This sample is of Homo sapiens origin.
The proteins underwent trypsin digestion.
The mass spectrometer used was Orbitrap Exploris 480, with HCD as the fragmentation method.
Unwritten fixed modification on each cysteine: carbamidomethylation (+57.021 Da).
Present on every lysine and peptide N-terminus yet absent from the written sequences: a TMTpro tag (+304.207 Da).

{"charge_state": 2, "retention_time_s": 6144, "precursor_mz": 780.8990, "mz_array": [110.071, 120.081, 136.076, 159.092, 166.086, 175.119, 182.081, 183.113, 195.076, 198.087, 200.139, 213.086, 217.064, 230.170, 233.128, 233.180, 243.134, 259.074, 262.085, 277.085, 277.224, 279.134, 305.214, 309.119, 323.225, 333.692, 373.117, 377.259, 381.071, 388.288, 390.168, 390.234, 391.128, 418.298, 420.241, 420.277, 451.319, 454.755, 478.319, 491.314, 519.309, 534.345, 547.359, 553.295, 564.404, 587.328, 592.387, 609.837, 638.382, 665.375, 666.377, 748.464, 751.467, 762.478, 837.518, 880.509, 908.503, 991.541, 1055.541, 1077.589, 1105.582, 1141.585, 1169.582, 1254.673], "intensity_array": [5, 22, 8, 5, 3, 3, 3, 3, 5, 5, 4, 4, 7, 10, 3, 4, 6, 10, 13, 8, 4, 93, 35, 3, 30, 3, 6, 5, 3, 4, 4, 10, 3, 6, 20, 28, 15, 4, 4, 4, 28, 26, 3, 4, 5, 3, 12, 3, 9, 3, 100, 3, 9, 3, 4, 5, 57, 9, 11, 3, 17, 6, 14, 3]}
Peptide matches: {"DVFLEM[+15.9949]NIPY": "very strong"}
Mods: oxidation on M6 | Theoretical neutral mass: 1559.7866 Da | Precursor error: -2.0 ppm | Cleavages seen: 8 of 9 | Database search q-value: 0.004 | Protein: Complement C5 (C5, P01031) | Organism: Homo sapiens | Precursor neutral mass: 1559.783 Da | Specificity: one end was not made by the enzyme
What each peak is:
y1+	182.08
y2+	279.13
b1+	420.24
b2+	519.31
b3+	666.38
b5+	908.50
b6+	1055.54
b7+	1169.58
b6-CH4SO+	991.54
b7-CH4SO+	1105.58
a2+	491.31
a3+	638.38
a5+	880.51
a7+	1141.59
LE internal	243.13
EM[+15.9949]-H2O internal	259.07
M[+15.9949]N internal	262.09
EM[+15.9949] internal	277.09
EM[+15.9949]N-H2O internal	373.12
LEM[+15.9949] internal	390.17
EM[+15.9949]N internal	391.13
imm F	120.08
imm Y	136.08
tag ion	305.21